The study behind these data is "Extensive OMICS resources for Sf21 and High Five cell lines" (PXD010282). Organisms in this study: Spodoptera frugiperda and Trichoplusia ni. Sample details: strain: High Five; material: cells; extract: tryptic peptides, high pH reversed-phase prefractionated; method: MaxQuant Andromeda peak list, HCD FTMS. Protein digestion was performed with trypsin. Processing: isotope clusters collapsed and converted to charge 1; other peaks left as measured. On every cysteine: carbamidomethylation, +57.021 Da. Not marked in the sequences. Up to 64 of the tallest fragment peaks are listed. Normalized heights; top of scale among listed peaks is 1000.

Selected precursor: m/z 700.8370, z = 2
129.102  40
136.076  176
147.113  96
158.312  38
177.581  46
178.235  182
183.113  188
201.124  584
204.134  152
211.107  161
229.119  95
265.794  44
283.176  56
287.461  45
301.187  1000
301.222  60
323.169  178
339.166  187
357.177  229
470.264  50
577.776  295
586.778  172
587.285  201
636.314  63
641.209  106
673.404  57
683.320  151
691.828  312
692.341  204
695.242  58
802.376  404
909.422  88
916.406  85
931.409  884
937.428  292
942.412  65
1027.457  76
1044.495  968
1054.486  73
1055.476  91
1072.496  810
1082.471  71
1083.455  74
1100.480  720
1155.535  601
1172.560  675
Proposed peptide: not identified